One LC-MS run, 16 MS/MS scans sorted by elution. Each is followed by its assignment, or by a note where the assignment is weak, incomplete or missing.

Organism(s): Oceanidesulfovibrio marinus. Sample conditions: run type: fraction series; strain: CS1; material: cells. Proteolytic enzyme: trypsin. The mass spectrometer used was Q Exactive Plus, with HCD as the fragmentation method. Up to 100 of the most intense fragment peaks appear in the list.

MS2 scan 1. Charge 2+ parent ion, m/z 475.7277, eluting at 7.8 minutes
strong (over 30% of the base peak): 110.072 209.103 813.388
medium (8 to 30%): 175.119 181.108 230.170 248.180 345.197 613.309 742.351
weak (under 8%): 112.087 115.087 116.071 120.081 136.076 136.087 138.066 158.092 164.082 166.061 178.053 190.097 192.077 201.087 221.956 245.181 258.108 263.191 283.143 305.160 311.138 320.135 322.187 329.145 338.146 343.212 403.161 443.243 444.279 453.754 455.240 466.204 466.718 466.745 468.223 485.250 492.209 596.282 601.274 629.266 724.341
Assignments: 175.119 -> y1; 322.187 -> y2; 485.250 -> y3; 613.309 -> y4; 742.351 -> y5; 813.388 -> y6; 209.103 -> b2; 338.146 -> b3; 466.204 -> b4; 629.266 -> b5; 158.092 -> y1-NH3; 305.160 -> y2-NH3; 468.223 -> y3-NH3; 596.282 -> y4-NH3; 724.341 -> y5-H2O; 320.135 -> b3-H2O; 181.108 -> a2; 601.274 -> a5; 466.718 -> prec-H2O++; 201.087 -> int AE; 258.108 -> int EQ; 283.143 -> int YF-CO; 311.138 -> int YF; 329.145 -> int AEQ; 492.209 -> int AEQY; 110.072 -> Imm-H; 112.087 -> Imm-R-NH3; 120.081 -> Imm-F; 136.076 -> Imm-Y
Candidate sequences: {"HAEQYFR": "near certain, 99%"}
Calculated monoisotopic mass: 949.4406 Da; Order taken from the database: none

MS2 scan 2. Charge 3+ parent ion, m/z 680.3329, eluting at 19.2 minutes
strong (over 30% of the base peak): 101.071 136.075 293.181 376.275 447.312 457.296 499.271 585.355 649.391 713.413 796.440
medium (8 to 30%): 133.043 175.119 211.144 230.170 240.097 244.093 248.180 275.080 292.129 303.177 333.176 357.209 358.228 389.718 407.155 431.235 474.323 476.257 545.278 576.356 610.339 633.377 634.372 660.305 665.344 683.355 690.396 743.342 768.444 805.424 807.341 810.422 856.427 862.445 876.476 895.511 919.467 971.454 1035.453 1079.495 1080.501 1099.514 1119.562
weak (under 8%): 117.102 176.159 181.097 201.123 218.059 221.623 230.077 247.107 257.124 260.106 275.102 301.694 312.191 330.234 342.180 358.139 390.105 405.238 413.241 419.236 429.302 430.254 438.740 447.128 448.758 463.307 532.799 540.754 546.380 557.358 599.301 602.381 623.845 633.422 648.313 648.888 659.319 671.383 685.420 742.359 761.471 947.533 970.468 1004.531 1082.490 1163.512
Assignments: 175.119 -> y1; 303.177 -> y2; 431.235 -> y3; 545.278 -> y4; 660.305 -> y5; 807.341 -> y6; 1035.453 -> y8; 1163.512 -> y9; 358.228 -> b2; 457.296 -> b3; 585.355 -> b4; 713.413 -> b5; 876.476 -> b6; 1004.531 -> b7; 1119.562 -> b8; 743.342 -> y6-CH4SO; 856.427 -> y7-CH4SO; 971.454 -> y8-CH4SO; 1099.514 -> y9-CH4SO; 330.234 -> a2; 429.302 -> a3; 557.358 -> a4; 685.420 -> a5; 407.155 -> int YQD; 101.071 -> Imm-Q; 136.075 -> Imm-Y; 230.170 -> tag ion
Candidate sequences: {"[+229.1629]-GAVQQYQDIM[+15.9949]N[+0.9840]NQQR": "near certain, 98%"}
Calculated monoisotopic mass: 2037.9741 Da; Order taken from the database: G1-A2

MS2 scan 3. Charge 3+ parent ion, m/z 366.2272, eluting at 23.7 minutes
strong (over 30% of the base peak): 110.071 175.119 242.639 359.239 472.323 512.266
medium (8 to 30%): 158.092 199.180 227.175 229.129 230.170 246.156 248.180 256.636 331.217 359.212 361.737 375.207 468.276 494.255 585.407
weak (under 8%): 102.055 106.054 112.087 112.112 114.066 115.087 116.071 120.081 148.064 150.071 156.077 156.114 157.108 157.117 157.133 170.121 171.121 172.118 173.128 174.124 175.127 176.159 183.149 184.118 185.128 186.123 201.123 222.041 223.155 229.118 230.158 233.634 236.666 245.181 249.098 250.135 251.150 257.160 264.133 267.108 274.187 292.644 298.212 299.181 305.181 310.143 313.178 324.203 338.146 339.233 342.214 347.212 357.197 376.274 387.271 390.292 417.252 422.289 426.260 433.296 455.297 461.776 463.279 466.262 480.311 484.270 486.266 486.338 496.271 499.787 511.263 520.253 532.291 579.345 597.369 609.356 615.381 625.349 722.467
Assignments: no assignments
Candidate sequences: unidentified

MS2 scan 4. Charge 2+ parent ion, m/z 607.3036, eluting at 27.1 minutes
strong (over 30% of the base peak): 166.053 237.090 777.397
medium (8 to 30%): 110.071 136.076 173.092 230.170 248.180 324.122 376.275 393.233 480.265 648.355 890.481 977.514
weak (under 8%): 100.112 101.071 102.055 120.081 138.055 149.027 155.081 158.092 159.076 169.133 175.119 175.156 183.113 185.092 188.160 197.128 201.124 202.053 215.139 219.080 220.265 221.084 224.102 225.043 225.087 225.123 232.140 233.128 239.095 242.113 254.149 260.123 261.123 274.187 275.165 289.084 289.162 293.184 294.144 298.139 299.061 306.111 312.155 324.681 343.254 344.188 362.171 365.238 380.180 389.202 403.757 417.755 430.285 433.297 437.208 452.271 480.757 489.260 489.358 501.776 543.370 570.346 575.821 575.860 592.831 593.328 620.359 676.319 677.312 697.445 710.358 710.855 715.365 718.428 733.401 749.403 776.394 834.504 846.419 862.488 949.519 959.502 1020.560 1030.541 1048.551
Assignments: 166.053 -> y1; 237.090 -> y2; 324.122 -> y3; 437.208 -> y4; 393.233 -> b1; 480.265 -> b2; 648.355 -> b4; 777.397 -> b5; 890.481 -> b6; 977.514 -> b7; 1048.551 -> b8; 173.092 -> y2-CH4SO; 219.080 -> y2-H2O; 260.123 -> y3-CH4SO; 306.111 -> y3-H2O; 959.502 -> b7-H2O; 1030.541 -> b8-H2O; 365.238 -> a1; 452.271 -> a2; 620.359 -> a4; 749.403 -> a5; 862.488 -> a6; 949.519 -> a7; 1020.560 -> a8; 159.076 -> int SA; 183.113 -> int IS-H2O; 185.092 -> int SP; 201.124 -> int IS; 298.139 -> int PAE; 102.055 -> Imm-E; 136.076 -> Imm-Y; 230.170 -> tag ion
Candidate sequences: {"[+229.1629]-YSPAEISAM[+15.9949]": "near certain, 99%"}
Calculated monoisotopic mass: 1212.5899 Da; Specificity: one end was not made by the enzyme; Order taken from the database: P3-A4

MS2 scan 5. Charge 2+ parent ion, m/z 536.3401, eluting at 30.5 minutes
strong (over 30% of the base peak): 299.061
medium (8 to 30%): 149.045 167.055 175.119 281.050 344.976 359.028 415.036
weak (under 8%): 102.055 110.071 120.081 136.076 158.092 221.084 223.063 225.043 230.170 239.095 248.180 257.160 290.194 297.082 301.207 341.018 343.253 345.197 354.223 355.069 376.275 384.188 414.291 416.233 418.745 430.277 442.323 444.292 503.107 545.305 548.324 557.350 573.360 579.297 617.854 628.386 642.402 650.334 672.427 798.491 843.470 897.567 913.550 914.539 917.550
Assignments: 175.119 -> y1; 430.277 -> y4; 545.305 -> y5; 301.207 -> b1; 414.291 -> b2; 642.402 -> b4; 798.491 -> b6; 897.567 -> b7; 158.092 -> y1-NH3; 257.160 -> y2-NH3; 230.170 -> tag ion
Candidate sequences: {"[+229.1629]-ALIDGVVR": "very likely, 90%"}
Calculated monoisotopic mass: 1070.6651 Da; Specificity: one end was not made by the enzyme; Order taken from the database: G5-V6

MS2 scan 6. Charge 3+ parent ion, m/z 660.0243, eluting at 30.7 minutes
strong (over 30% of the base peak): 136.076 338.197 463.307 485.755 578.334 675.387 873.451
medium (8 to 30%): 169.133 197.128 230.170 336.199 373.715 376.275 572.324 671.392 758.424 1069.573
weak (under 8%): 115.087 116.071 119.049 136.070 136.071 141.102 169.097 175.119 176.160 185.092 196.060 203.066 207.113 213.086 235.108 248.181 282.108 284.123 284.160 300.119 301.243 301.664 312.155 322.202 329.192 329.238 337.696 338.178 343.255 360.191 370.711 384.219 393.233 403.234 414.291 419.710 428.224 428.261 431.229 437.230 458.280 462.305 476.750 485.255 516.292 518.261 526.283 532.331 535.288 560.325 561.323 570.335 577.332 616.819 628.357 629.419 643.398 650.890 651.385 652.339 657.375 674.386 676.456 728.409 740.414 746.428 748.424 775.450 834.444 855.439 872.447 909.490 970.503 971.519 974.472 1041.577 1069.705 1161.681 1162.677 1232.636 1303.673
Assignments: 376.275 -> y1; 463.307 -> y2; 578.334 -> y3; 675.387 -> y4; 338.197 -> y4++; 746.428 -> y5; 373.715 -> y5++; 909.490 -> y6; 329.238 -> b1; 458.280 -> b2; 572.324 -> b3; 671.392 -> b4; 758.424 -> b5; 873.451 -> b6; 970.503 -> b7; 1069.573 -> b8; 1232.636 -> b9; 1303.673 -> b10; 560.325 -> y3-H2O; 657.375 -> y4-H2O; 329.192 -> y4-H2O++; 728.409 -> y5-H2O; 740.414 -> b5-H2O; 855.439 -> b6-H2O; 301.243 -> a1; 643.398 -> a4; 1041.577 -> a8; 141.102 -> int AP-CO; 169.097 -> int AP; 169.133 -> int PV-CO; 185.092 -> int DP-CO; 197.128 -> int PV; 203.066 -> int SD; 207.113 -> int YA-CO; 213.086 -> int DP; 235.108 -> int YA; 282.108 -> int SDP-H2O; 284.123 -> int APN[+0.9840]; 300.119 -> int SDP; 312.155 -> int DPV; 360.191 -> int PVY; 431.229 -> int PVYA; 136.076 -> Imm-Y; 230.170 -> tag ion
Candidate sequences: {"[+229.1629]-VENVSDPVYAPN[+0.9840]SK[+229.1629]": "near certain, 99%"}
Calculated monoisotopic mass: 1977.0461 Da; Order taken from the database: none

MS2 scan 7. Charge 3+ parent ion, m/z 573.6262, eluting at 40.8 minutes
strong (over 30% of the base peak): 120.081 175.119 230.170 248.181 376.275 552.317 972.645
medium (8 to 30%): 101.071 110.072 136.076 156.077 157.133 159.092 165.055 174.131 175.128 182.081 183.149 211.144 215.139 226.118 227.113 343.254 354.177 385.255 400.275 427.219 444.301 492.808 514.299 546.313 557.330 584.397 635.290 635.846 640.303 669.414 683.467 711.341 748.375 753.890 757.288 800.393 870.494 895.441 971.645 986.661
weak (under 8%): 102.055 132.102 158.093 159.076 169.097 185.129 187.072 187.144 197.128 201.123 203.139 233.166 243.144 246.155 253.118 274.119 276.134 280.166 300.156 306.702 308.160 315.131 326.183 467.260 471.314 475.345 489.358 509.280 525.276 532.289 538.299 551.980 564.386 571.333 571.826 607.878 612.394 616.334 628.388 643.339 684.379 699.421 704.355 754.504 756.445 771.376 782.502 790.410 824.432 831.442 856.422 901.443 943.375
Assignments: 156.077 -> y1; 227.113 -> y2; 326.183 -> y3; 525.276 -> y5; 640.303 -> y6; 711.341 -> y7; 824.432 -> y8; 635.290 -> b3; 748.375 -> b4; 895.441 -> b5; 684.379 -> b4-CH4SO; 831.442 -> b5-CH4SO; 101.071 -> Imm-Q; 102.055 -> Imm-E; 110.072 -> Imm-H; 120.081 -> Imm-F; 230.170 -> tag ion
Candidate sequences: {"[+229.1629]-M[+15.9949]EELFLADAQVAH": "very likely, 95%"}
Calculated monoisotopic mass: 1717.8548 Da; Specificity: one end was not made by the enzyme; Order taken from the database: M1-E3, A9-Q10

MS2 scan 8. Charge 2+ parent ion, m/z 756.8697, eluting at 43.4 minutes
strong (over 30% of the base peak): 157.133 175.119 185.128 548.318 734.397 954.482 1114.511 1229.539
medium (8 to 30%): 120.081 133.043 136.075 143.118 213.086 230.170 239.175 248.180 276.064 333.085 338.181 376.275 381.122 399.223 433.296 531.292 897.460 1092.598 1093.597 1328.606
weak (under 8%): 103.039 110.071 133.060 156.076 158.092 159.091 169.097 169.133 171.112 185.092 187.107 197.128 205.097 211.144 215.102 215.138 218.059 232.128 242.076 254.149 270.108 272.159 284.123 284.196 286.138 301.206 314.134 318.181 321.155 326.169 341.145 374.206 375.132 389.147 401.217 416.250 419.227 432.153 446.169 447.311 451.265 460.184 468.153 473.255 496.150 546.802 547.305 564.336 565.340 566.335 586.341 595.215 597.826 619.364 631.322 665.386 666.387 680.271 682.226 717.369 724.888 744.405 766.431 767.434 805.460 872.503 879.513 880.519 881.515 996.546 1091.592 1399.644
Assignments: 175.119 -> y1; 338.181 -> y2; 451.265 -> y3; 548.318 -> y4; 734.397 -> y5; 897.460 -> y6; 954.482 -> y7; 1114.511 -> y8; 1229.539 -> y9; 1328.606 -> y10; 1399.644 -> y11; 185.128 -> b2; 284.196 -> b3; 399.223 -> b4; 158.092 -> y1-NH3; 321.155 -> y2-NH3; 531.292 -> y4-NH3; 717.369 -> y5-NH3; 157.133 -> a2; 143.118 -> int AV-CO; 171.112 -> int AV; 187.107 -> int VD-CO; 211.144 -> int PL; 215.102 -> int VD; 218.059 -> int C[+57.0215]G; 276.064 -> int DC[+57.0215]; 286.138 -> int AVD; 333.085 -> int DC[+57.0215]G; 374.206 -> int PLY; 375.132 -> int VDC[+57.0215]; 381.122 -> int C[+57.0215]GY; 432.153 -> int VDC[+57.0215]G; 446.169 -> int AVDC[+57.0215]; 496.150 -> int DC[+57.0215]GY; 133.043 -> Imm-C(cam); 136.075 -> Imm-Y; 159.091 -> Imm-W
Candidate sequences: {"LAVDC[+57.0215]GYWPLYR": "near certain, 99%"}
Calculated monoisotopic mass: 1511.7231 Da; Order taken from the database: none

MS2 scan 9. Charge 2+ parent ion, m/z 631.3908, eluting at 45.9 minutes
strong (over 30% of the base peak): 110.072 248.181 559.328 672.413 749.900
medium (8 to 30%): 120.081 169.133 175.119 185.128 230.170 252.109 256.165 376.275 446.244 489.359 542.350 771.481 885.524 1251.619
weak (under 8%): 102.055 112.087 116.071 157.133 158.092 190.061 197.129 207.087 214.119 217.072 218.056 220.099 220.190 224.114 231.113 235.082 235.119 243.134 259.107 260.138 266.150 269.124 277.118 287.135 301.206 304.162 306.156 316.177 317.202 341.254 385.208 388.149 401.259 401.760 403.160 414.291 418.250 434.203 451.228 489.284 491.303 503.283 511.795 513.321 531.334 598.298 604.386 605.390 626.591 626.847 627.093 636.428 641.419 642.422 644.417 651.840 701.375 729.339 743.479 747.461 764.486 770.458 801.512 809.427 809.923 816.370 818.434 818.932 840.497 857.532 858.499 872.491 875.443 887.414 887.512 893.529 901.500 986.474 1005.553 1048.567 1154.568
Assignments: 376.275 -> y1; 489.359 -> y2; 636.428 -> y3; 764.486 -> y4; 893.529 -> y5; 185.128 -> b2; 256.165 -> b3; 747.461 -> y4-NH3; 157.133 -> a2; 102.055 -> Imm-E; 120.081 -> Imm-F; 230.170 -> tag ion
Candidate sequences: {"IAALEQFLK[+229.1629]": "very likely, 90%"}
Calculated monoisotopic mass: 1260.7645 Da; Order taken from the database: I1-A2

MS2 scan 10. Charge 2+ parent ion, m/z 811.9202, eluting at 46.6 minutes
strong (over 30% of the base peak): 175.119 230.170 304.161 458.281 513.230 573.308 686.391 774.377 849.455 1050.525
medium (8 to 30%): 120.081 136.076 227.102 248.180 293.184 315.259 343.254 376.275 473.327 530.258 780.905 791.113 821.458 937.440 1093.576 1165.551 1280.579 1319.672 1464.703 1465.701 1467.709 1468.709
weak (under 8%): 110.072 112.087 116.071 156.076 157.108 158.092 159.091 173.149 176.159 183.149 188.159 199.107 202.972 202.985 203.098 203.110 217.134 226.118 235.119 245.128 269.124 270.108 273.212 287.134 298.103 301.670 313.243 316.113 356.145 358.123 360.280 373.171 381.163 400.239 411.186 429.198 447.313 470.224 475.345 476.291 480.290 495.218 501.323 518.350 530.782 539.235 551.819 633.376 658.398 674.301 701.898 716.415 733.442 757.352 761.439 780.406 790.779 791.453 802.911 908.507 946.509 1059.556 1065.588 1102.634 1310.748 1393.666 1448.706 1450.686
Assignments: 175.119 -> y1; 304.161 -> y2; 530.258 -> y4; 774.377 -> y6; 937.440 -> y7; 1050.525 -> y8; 1165.551 -> y9; 1280.579 -> y10; 343.254 -> b1; 458.281 -> b2; 573.308 -> b3; 686.391 -> b4; 849.455 -> b5; 946.509 -> b6; 1093.576 -> b7; 1319.672 -> b9; 1448.706 -> b10; 157.108 -> y1-H2O; 158.092 -> y1-NH3; 287.134 -> y2-NH3; 513.230 -> y4-NH3; 757.352 -> y6-NH3; 315.259 -> a1; 658.398 -> a4; 821.458 -> a5; 1065.588 -> a7; 802.911 -> prec-H2O++; 199.107 -> int PE-CO; 217.134 -> int PF-CO; 227.102 -> int PE; 245.128 -> int PF; 356.145 -> int PEE; 112.087 -> Imm-R-NH3; 120.081 -> Imm-F; 136.076 -> Imm-Y; 230.170 -> tag ion
Candidate sequences: {"[+229.1629]-LN[+0.9840]DLYPFPEER": "near certain, 99%"}
Calculated monoisotopic mass: 1621.8191 Da; Order taken from the database: P8-E9

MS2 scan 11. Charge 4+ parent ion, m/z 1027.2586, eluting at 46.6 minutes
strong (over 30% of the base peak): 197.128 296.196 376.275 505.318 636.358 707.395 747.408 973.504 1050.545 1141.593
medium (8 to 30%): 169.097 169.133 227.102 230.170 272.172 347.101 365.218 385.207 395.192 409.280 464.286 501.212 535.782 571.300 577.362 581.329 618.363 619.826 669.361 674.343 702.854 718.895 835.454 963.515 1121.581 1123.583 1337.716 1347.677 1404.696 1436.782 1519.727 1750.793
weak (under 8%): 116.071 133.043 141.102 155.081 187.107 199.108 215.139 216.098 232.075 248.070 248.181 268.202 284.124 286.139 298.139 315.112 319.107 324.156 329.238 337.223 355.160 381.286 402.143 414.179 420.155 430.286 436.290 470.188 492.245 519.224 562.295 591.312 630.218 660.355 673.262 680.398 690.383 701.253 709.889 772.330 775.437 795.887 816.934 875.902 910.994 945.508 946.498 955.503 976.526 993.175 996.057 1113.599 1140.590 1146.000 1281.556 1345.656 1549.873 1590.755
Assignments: 376.275 -> y1; 505.318 -> y2; 636.358 -> y3; 707.395 -> y4; 835.454 -> y5; 963.515 -> y6; 1050.545 -> y7; 1121.581 -> y8; 329.238 -> b1; 430.286 -> b2; 618.363 -> b4; 747.408 -> b5; 973.504 -> b7; 1141.593 -> b9; 1337.716 -> b11; 1436.782 -> b12; 1549.873 -> b13; 945.508 -> y6-H2O; 1345.656 -> y10-H2O; 1123.583 -> b9-H2O; 1113.599 -> a9; 141.102 -> int PA-CO; 169.097 -> int PA; 169.133 -> int PV-CO; 187.107 -> int VS; 197.128 -> int PV; 199.108 -> int EP-CO; 216.098 -> int SQ; 227.102 -> int EP; 232.075 -> int C[+57.0215]A; 248.070 -> int SC[+57.0215]; 286.139 -> int LGD; 296.196 -> int PVV; 298.139 -> int EPA; 319.107 -> int SC[+57.0215]A; 324.156 -> int PEP; 347.101 -> int C[+57.0215]AD; 365.218 -> int PAPV; 385.207 -> int VLGD; 395.192 -> int PEPA; 409.280 -> int PVVL; 420.155 -> int SC[+57.0215]AT; 464.286 -> int PAPVV; 492.245 -> int PEPAP; 581.329 -> int PVVLGD; 591.312 -> int PEPAPV; 133.043 -> Imm-C(cam); 230.170 -> tag ion
Candidate sequences: {"[+229.1629]-VTSTEPEPAPVVLGDVSC[+57.0215]ATVC[+57.0215]ADGP[+15.9949]EASQQAMEK[+229.1629] with an M+1 precursor": "very likely, 85%", "something else": "long shot, 15%"}
Calculated monoisotopic mass: 4103.9743 Da; Order taken from the database: S3-T4, P6-E7, P8-A9, P10-V11, G14-E27

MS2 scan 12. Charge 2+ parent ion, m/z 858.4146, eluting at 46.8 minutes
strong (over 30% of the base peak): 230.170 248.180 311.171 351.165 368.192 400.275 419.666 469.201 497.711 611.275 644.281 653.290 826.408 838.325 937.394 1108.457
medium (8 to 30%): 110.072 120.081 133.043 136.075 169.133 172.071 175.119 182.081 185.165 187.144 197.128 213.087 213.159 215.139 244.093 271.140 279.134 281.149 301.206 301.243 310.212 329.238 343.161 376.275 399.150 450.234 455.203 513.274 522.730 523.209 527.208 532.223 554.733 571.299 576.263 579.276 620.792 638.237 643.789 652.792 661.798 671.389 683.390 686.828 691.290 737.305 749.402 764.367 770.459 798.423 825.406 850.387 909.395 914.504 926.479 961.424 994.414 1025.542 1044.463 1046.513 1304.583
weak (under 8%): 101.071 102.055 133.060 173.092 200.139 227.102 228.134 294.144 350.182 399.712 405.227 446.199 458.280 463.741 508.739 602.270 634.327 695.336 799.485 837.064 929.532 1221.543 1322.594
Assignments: 182.081 -> y1; 281.149 -> y2; 301.206 -> b1; 576.263 -> b3; 691.290 -> b4; 838.325 -> b5; 937.394 -> b6; 994.414 -> b7; 1108.457 -> b8; 1221.543 -> b9; 1322.594 -> b10; 1044.463 -> b8-CH4SO; 1304.583 -> b10-H2O; 909.395 -> a6; 826.408 -> prec-CH4SO++; 133.043 -> Imm-C(cam); 136.075 -> Imm-Y; 230.170 -> tag ion
Candidate sequences: {"[+229.1629]-AC[+57.0215]DDM[+15.9949]VGNLTLVY": "near certain, 99%"}
Calculated monoisotopic mass: 1714.8109 Da; Specificity: one end was not made by the enzyme; Order taken from the database: C2-D3

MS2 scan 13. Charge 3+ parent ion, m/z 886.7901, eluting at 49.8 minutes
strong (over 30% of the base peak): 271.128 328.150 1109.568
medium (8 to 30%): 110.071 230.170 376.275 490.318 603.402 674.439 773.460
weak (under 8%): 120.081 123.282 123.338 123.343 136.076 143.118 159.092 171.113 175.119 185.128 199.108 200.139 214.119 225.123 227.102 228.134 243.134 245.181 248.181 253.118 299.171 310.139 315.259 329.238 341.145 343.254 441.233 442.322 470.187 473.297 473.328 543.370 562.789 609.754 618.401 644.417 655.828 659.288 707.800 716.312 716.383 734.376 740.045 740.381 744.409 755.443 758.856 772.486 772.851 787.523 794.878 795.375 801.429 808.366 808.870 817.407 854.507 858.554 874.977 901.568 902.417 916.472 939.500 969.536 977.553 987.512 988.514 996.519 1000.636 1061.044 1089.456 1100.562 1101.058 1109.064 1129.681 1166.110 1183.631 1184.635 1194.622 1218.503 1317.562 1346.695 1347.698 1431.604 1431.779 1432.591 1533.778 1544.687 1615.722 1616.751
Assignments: 175.119 -> y1; 755.443 -> y7; 854.507 -> y8; 969.536 -> y9; 1183.631 -> y11; 1346.695 -> y12; 343.254 -> b1; 817.407 -> b5; 916.472 -> b6; 987.512 -> b7; 562.789 -> b8++; 655.828 -> b9++; 794.878 -> b11++; 315.259 -> a1; 110.071 -> Imm-H; 136.076 -> Imm-Y; 159.092 -> Imm-W; 230.170 -> tag ion; 795.375 -> b11++ M+1; 988.514 -> b7 M+1; 1184.635 -> y11 M+1; 1347.698 -> y12 M+1
Candidate sequences: {"[+229.1629]-LNC[+57.0215]EAVAHWYDVDVPEGIALR with an M+2 precursor": "very likely, 90%"}
Calculated monoisotopic mass: 2655.3318 Da; Order taken from the database: N2-A5, P15-L20

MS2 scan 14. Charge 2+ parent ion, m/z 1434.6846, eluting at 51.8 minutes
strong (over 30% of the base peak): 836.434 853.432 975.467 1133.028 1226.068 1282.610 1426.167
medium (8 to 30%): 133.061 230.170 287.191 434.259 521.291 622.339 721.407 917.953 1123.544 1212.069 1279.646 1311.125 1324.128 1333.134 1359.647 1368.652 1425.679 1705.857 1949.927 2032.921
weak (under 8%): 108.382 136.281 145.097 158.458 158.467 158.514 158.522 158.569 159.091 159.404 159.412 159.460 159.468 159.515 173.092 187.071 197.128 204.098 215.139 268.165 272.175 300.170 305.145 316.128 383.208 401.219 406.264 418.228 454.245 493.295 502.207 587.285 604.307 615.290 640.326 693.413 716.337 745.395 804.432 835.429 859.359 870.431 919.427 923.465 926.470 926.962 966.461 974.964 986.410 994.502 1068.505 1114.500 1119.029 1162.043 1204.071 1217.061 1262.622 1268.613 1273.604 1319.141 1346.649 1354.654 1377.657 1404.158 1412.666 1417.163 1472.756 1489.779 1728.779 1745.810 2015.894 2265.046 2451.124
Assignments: 133.061 -> y1; 204.098 -> y2; 305.145 -> y3; 418.228 -> y4; 604.307 -> y5; 919.427 -> y7; 1745.810 -> y14; 2032.921 -> y17; 287.191 -> b1; 434.259 -> b2; 521.291 -> b3; 622.339 -> b4; 721.407 -> b5; 836.434 -> b6; 923.465 -> b7; 994.502 -> b8; 1123.544 -> b9; 1279.646 -> b10; 1489.779 -> b12; 745.395 -> b12++; 1705.857 -> b14; 853.432 -> b14++; 917.953 -> b15++; 1949.927 -> b16; 975.467 -> b16++; 1068.505 -> b17++; 2265.046 -> b18; 1133.028 -> b18++; 2451.124 -> b19; 1226.068 -> b19++; 1282.610 -> b20++; 1333.134 -> b21++; 1368.652 -> b22++; 187.071 -> y2-NH3; 587.285 -> y5-NH3; 1728.779 -> y14-NH3; 2015.894 -> y17-NH3; 1262.622 -> b10-NH3; 1472.756 -> b12-NH3; 966.461 -> b16-H2O++; 1217.061 -> b19-H2O++; 1273.604 -> b20-H2O++; 1324.128 -> b21-H2O++; 1359.647 -> b22-H2O++; 406.264 -> a2; 493.295 -> a3; 693.413 -> a5; 1425.679 -> prec-H2O++; 1426.167 -> prec-NH3++; 145.097 -> int TA-CO; 173.092 -> int TA; 197.128 -> int IT-H2O; 215.139 -> int IT; 272.175 -> int WL-CO; 300.170 -> int WL; 316.128 -> int WE; 383.208 -> int WLT-H2O; 401.219 -> int WLT; 502.207 -> int WEW; 615.290 -> int WEWL; 159.091 -> Imm-W; 230.170 -> tag ion
Candidate sequences: {"[+229.1629]-GFSTVDSAERPITDEDWEWLTAN": "toss-up, 50%", "[+229.1629]-GFSTVDSAERPLTDEDWEWLTAN": "toss-up, 50%"}
I/L variants: identical fragment masses.

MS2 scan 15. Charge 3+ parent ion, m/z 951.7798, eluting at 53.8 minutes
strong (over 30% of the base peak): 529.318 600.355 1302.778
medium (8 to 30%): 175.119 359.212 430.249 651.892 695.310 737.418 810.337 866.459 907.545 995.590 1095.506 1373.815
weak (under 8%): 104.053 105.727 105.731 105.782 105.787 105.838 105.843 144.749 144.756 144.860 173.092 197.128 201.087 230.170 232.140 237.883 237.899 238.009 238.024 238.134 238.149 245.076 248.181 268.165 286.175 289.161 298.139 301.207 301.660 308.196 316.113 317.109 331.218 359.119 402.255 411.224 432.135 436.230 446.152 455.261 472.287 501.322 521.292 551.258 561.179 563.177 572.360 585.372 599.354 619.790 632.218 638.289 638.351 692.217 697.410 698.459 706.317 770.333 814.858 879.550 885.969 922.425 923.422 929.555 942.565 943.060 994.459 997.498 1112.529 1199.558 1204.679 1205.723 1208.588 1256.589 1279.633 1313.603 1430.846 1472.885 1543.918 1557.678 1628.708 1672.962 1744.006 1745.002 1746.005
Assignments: 175.119 -> y1; 232.140 -> y2; 289.161 -> y3; 436.230 -> y4; 551.258 -> y5; 638.289 -> y6; 695.310 -> y7; 810.337 -> y8; 923.422 -> y9; 994.459 -> y10; 1095.506 -> y11; 1208.588 -> y12; 1279.633 -> y13; 638.351 -> b4; 737.418 -> b5; 866.459 -> b6; 104.053 -> Imm-M; 230.170 -> tag ion
Candidate sequences: {"[+229.1629]-GFGFVEM[+15.9949]DSGGDEAITALDGSDFGGR with an M+1 precursor": "very likely, 90%"}
Calculated monoisotopic mass: 2851.2810 Da; Order taken from the database: G1-F4, M7-E13

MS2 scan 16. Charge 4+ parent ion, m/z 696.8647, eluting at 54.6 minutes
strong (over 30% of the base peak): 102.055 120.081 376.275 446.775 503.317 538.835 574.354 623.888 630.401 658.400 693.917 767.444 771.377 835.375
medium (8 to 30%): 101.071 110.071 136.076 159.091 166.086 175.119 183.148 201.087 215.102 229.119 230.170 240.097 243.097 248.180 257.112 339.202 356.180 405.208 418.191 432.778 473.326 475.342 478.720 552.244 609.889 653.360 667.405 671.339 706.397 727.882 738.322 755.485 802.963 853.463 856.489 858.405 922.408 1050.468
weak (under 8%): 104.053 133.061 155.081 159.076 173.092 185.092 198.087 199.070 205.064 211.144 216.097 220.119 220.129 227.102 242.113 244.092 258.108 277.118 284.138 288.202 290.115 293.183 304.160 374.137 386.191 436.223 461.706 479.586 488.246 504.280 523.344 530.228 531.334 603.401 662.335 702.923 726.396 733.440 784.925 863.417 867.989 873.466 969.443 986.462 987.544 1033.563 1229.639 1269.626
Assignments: 175.119 -> y1; 304.160 -> y2; 405.208 -> y3; 552.244 -> y4; 738.322 -> y5; 835.375 -> y6; 418.191 -> y6++; 922.408 -> y7; 461.706 -> y7++; 1050.468 -> y8; 755.485 -> b5; 446.775 -> b6++; 503.317 -> b7++; 538.835 -> b8++; 574.354 -> b9++; 623.888 -> b10++; 667.405 -> b11++; 702.923 -> b12++; 767.444 -> b13++; 802.963 -> b14++; 488.246 -> y4-CH4SO; 771.377 -> y6-CH4SO; 386.191 -> y6-CH4SO++; 858.405 -> y7-CH4SO; 986.462 -> y8-CH4SO; 658.400 -> b11-H2O++; 693.917 -> b12-H2O++; 159.076 -> int SA; 173.092 -> int AE-CO; 185.092 -> int SP; 198.087 -> int QS-H2O; 201.087 -> int AE; 216.097 -> int QS; 229.119 -> int LD; 240.097 -> int EQ-H2O; 258.108 -> int EQ; 284.138 -> int PW; 101.071 -> Imm-Q; 102.055 -> Imm-E; 104.053 -> Imm-M; 110.071 -> Imm-H; 159.091 -> Imm-W; 230.170 -> tag ion
Candidate sequences: {"[+229.1629]-LALLDHLAAVSAEAEQSPWM[+15.9949]TER with an M+1 precursor": "very likely, 95%"}
Calculated monoisotopic mass: 2782.4163 Da; Order taken from the database: L1-D5